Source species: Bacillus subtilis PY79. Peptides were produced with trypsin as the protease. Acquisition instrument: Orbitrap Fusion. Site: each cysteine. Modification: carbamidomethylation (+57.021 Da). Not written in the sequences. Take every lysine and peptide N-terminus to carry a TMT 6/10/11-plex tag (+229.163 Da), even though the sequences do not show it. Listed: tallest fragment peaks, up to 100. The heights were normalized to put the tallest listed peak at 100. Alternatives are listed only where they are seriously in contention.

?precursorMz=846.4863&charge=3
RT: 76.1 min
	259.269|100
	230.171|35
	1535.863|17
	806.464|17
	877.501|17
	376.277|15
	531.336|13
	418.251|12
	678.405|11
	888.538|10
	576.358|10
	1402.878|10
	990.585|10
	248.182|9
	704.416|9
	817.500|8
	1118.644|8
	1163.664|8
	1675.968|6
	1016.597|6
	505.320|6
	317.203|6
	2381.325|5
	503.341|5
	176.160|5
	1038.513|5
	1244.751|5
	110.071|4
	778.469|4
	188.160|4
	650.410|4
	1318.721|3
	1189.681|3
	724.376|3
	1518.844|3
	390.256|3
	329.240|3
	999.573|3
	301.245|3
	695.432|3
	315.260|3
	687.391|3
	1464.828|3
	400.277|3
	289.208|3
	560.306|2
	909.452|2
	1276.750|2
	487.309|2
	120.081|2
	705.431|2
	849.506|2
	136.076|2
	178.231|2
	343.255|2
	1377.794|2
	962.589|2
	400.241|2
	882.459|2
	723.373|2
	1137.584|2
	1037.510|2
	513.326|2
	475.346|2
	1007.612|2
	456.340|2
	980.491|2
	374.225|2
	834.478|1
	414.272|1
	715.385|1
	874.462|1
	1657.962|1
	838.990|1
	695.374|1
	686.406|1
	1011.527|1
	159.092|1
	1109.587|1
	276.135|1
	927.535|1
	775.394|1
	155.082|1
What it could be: {"VACYWAGVPLKETEVK": 0.90}
Elemental formula: C109[13C]12H192N23[15N]3O30S
Bonds covered: 11 of 15
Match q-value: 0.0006
Protein: Fatty-acid peroxygenase (cypC, O31440)
Species: Bacillus subtilis
Precursor neutral mass: 2536.437 Da
Residues whose order the peaks leave open: V8-K11, T13-E14
Ions assigned: immonium Y = 136.08, immonium W = 159.09, intact tag = 230.17, a1 = 301.25, b1 = 329.24, y1 = 376.28, b2 = 400.28, y2 = 475.35, b3 = 560.31, a4 = 695.37, y4 = 705.43, b4 = 723.37, y5 = 834.48, b5 = 909.45, b6 = 980.49, b7 = 1037.51